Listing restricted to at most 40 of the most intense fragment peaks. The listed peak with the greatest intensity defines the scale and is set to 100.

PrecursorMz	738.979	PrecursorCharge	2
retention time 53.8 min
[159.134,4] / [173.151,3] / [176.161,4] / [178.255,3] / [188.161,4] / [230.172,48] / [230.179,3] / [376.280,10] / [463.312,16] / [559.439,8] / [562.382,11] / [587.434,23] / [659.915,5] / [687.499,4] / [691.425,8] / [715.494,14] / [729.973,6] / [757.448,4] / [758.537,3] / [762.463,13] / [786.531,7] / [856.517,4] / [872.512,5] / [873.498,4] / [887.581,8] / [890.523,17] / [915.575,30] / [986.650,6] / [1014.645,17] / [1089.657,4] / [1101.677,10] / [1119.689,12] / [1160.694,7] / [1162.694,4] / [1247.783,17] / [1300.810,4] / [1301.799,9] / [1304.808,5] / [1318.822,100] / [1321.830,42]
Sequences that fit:
#1 (tmt)-K(tmt)QAEVSK(tmt) - 99%
Modifications: a TMT 6/10/11-plex tag on the N-terminus, a TMT 6/10/11-plex tag on K1 and a TMT 6/10/11-plex tag on K7; Formula: C57[13C]12H120N13[15N]3O18; Theoretical neutral mass: 1475.9280 Da; Intensity explained: 53%; Bonds covered: 6 of 6; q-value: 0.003; Protein's organism: Desulfitobacterium hafniense; Precursor neutral mass: 1475.943 Da
Peaks accounted for: cleaved tag at 230.172, b4+ at 915.575, b1+ at 587.434, y6+ at 890.523, b5+ at 1014.645, y2+ at 463.312, b2+ at 715.494, y5+ at 762.463, y3+ at 562.382, y1+ at 376.280, b6+ at 1101.677, a1+ at 559.439, a4+ at 887.581, y4+ at 691.425, b3+ at 786.531, a5+ at 986.650, prec-H2O++ at 729.973, y6-H2O+ at 872.512, a2+ at 687.499, y6-NH3+ at 873.498, a3+ at 758.537

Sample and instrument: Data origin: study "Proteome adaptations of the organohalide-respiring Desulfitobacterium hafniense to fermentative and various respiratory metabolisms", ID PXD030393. Sample organism: Desulfitobacterium hafniense DCB-2. Sample details: strain: DCB-2; material: cells; extract: OFF-Gel peptide fraction; fraction: 11. enzyme=trypsin. The fragmentation method was HCD, and the measurements were made on Orbitrap Fusion Lumos.